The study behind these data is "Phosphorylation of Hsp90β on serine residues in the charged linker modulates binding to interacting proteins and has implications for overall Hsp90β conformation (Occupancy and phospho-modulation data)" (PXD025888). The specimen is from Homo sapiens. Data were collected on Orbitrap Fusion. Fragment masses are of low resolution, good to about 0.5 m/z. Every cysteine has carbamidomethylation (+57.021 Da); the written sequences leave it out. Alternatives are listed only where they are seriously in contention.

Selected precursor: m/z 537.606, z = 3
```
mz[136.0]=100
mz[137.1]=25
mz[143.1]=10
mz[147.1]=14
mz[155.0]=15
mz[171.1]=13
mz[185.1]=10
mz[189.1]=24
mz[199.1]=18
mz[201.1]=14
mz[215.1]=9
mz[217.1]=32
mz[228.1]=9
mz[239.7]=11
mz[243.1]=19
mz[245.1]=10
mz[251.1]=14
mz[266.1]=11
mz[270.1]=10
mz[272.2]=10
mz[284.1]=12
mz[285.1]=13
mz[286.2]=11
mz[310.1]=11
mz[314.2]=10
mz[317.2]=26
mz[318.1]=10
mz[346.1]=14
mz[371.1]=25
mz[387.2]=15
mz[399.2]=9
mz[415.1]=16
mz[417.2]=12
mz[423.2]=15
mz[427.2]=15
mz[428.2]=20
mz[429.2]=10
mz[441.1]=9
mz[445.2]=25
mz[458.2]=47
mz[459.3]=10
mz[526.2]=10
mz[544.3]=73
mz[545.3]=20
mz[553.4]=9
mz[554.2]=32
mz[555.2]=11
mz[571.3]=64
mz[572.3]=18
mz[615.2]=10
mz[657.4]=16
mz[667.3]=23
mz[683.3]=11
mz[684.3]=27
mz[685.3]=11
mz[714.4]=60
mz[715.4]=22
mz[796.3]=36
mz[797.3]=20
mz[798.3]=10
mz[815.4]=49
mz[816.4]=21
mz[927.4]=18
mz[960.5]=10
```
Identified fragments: 155.0 = y1+, 284.1 = y2+, 371.1 = y3+, 458.2 = y4+, 571.3 = y5+, 684.3 = y6+, 815.4 = y7+, 251.1 = b2+, 423.2 = b4+, 554.2 = b5+, 667.3 = b6+, 796.3 = b7+, 927.4 = b8+, 266.1 = y2-H2O+, 526.2 = a5+, 399.2 = b7++ or y7-H2O++, 459.3 = y4+ isotope, 555.2 = b5+ isotope, 572.3 = y5+ isotope, 685.3 = y6+ isotope, 797.3 = b7+ isotope, 816.4 = y7+ isotope
Best hit: LHGDMLEMILSSEK[Label:13C(6)15N(2)] 99%
Mods: a heavy SILAC label on K14
Molecular formula: C62[13C]6H115N15[15N]2O23S2
Precursor neutral mass: 1609.796 Da